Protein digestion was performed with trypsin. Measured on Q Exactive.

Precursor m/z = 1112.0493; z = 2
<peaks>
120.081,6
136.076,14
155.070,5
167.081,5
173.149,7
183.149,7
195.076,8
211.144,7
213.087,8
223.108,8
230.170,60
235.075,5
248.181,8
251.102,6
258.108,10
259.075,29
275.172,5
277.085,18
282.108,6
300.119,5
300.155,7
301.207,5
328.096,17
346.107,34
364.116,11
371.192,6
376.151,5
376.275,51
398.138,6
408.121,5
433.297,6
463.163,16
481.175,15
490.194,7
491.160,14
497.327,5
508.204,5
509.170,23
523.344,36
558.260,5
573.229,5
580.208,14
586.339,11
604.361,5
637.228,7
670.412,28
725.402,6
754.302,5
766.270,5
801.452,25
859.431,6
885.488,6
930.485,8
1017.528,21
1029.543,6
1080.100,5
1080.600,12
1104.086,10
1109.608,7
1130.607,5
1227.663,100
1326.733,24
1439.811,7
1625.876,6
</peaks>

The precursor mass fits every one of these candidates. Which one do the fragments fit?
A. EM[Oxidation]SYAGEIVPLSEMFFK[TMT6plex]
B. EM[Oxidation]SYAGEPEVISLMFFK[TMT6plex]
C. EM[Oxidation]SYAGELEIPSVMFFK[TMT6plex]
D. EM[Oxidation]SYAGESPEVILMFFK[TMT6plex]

A
b and y ions matched to peaks: 12 for A, 9 for B, 10 for C and 9 for D.

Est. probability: 0.99
Fragment assignments:
120.081: F immonium
136.076: Y immonium
183.149: PL-CO internal
211.144: PL internal
213.087: b2-CH4SO
223.108: SY-CO internal
230.170: tag ion
235.075: M[Oxidation]S internal
251.102: SY internal
258.108: AGE internal
259.075: b2-H2O
277.085: b2
300.119: b3-CH4SO
300.155: GEI internal
346.107: b3-H2O
364.116: b3
371.192: AGEI internal
376.275: y1
398.138: M[Oxidation]SY internal
509.170: b4-H2O
523.344: y2
558.260: PLSEM internal
580.208: b5-H2O
637.228: b6-H2O
670.412: y3
766.270: b7-H2O
801.452: y4
1017.528: y6
1130.607: y7
1227.663: y8
1326.733: y9
1439.811: y10
1625.876: y12